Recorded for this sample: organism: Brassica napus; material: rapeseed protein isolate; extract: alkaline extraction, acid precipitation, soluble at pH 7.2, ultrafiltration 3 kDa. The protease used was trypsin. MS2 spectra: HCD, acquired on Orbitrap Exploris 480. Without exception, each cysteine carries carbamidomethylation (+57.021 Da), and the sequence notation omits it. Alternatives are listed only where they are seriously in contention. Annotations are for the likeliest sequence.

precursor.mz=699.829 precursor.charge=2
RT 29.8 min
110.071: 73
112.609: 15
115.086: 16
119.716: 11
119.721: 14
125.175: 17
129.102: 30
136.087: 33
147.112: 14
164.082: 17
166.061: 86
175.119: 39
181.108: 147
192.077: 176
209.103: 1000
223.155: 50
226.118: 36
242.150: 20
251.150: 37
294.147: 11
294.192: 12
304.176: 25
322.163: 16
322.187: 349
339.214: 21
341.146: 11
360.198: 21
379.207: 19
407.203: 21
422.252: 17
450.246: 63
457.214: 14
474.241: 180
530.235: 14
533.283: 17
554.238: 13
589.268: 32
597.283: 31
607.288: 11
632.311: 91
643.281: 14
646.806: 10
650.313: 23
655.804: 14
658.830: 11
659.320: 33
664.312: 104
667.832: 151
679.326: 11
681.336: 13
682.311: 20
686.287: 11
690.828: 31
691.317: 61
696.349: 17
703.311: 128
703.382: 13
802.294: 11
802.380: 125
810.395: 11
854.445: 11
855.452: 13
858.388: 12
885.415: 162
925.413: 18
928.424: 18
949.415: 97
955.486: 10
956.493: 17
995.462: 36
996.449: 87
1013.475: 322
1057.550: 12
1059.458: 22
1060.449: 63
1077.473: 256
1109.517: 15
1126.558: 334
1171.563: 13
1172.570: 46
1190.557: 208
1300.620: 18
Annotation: y1 = 175.119, y3 = 360.198, y4 = 474.241, y5 = 589.268, y6 = 703.311, y7 = 802.380, y8 = 949.415, y9 = 1077.473, y10 = 1190.557, y11++ = 664.312, b2 = 209.103, b3 = 322.187, b4 = 450.246, b5 = 597.283, b6 = 696.349, b7 = 810.395, b8 = 925.413, y4-NH3 = 457.214, y6-NH3 = 686.287, y8-CH4SO = 885.415, y9-CH4SO = 1013.475, y9-H2O = 1059.458, y9-NH3 = 1060.449, y9-H2O++ = 530.235, y10-CH4SO = 1126.558, y11-CH4SO++ = 632.311, y11-NH3++ = 655.804, b3-H2O = 304.176, b5-CH4SO = 533.283, b6-NH3 = 679.326, a2 = 181.108, a3 = 294.192, a4 = 422.252, precursor-CH4SO++ = 667.832, precursor-H2O++ = 690.828, precursor-NH3++ = 691.317, internal HI-CO = 223.155, internal IQ = 242.150, internal HI = 251.150, internal HIQ = 379.207, imm(H) = 110.071
ID: AHIQM(+15.99)VNDNGQR - very high
Mods: oxidation on M5
Formula: C55H91N21O20S
Share of listed intensity explained: 81%
Order not fixed by the main ion series: G10-Q11